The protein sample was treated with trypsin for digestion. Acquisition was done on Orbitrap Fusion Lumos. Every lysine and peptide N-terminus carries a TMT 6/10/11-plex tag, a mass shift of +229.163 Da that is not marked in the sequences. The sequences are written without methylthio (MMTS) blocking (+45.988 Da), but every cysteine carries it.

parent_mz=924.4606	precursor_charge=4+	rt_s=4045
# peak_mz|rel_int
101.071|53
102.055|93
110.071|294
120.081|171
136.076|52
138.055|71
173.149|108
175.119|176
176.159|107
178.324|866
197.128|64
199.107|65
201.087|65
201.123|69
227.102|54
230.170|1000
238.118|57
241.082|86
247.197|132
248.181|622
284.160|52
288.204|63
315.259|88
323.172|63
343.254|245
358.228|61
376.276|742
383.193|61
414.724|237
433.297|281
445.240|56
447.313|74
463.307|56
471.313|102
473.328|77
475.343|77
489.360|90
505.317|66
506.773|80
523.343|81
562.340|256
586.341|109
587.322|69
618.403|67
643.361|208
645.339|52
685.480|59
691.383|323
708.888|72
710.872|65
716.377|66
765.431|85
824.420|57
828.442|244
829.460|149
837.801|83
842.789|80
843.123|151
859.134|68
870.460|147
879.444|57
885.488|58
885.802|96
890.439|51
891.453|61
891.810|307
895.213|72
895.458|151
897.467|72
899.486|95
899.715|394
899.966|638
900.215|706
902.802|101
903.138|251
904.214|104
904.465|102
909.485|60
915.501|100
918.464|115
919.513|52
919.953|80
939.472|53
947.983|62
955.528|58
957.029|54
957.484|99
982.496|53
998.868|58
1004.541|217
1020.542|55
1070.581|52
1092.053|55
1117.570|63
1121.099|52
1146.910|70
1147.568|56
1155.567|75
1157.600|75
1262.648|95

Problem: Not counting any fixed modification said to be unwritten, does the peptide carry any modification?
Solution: Reportable modification: yes; phosphorylation on S12.

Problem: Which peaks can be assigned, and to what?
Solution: y1 = 376.28, y2 = 433.30, y3 = 562.34, y4 = 691.38, y5 = 828.44, y5(2+) = 414.72, y6 = 957.48, y8 = 1157.60, b1 = 358.23, b2 = 471.31, b3 = 586.34, b8(2+) = 708.89, b9(2+) = 765.43, b10(2+) = 829.46, y6-H2O = 939.47, y19-H3PO4(2+) = 1155.57, b12-H3PO4(2+) = 899.49, precursor-H3PO4(4+) = 899.97, precursor-H2O(4+) = 919.95, immonium Q = 101.07, immonium E = 102.06, immonium H = 110.07, intact tag = 230.17, precursor-H3PO4(4+) 13C = 900.22

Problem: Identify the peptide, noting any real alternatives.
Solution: {"QIDQEKSELQAS[Phospho]LEEAEASLEHEEGK": "very likely"}